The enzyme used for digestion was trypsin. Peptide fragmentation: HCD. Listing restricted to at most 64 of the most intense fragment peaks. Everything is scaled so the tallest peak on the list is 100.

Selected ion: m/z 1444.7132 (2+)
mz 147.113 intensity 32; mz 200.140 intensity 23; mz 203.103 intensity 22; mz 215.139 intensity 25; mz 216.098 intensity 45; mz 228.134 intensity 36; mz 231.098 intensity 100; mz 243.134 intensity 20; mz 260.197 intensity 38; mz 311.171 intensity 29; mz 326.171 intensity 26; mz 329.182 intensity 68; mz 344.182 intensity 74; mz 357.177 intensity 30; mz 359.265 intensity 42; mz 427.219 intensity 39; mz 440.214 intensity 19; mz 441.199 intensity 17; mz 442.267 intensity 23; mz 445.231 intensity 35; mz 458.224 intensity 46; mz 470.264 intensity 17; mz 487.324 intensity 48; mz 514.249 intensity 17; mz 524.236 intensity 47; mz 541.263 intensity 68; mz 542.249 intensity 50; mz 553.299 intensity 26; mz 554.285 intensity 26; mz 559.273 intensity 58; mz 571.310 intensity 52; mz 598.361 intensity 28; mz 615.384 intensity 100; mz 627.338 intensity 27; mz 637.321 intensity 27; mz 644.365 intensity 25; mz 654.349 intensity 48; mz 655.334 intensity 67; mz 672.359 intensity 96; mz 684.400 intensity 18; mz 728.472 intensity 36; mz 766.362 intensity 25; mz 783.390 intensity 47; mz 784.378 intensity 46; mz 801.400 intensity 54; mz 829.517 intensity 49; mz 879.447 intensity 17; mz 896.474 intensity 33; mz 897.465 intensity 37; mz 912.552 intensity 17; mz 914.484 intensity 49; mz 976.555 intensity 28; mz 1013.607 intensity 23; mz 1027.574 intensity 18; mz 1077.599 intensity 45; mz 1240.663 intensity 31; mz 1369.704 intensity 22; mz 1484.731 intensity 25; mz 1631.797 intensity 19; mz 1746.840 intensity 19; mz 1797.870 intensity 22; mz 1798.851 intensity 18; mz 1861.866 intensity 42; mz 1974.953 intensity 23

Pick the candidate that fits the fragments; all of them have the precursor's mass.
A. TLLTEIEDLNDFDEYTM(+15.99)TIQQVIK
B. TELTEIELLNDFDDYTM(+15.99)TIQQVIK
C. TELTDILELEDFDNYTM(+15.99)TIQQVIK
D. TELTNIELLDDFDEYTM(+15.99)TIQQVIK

Result: D, TELTNIELLDDFDEYTM(+15.99)TIQQVIK. Matches (b and y ions) = 15 for A, 13 for B, 13 for C and 24 for D.

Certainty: 99%
Identified fragments:
y1 147.113
internal-NI-CO 200.140
a2 203.103
internal-LT 215.139
internal-TN 216.098
internal-NI 228.134
b2 231.098
internal-EL 243.134
y2 260.197
internal-LTN-H2O 311.171
b3-H2O 326.171
internal-LTN 329.182
b3 344.182
internal-NIE 357.177
y3 359.265
b4-H2O 427.219
internal-LTNI 442.267
b4 445.231
internal-ELTN 458.224
internal-NIEL 470.264
y4 487.324
b5-H2O 541.263
b5-NH3 542.249
b5 559.273
y5-NH3 598.361
y5 615.384
a6 644.365
b6-H2O 654.349
b6-NH3 655.334
b6 672.359
y6 728.472
b7-H2O 783.390
b7-NH3 784.378
b7 801.400
y7 829.517
b8-H2O 896.474
b8-NH3 897.465
y8-CH4SO 912.552
b8 914.484
y8 976.555
y9-CH4SO 1013.607
b9 1027.574
y9 1077.599
y10 1240.663
y11 1369.704
y12 1484.731
y13 1631.797
y14 1746.840
y15 1861.866
y16 1974.953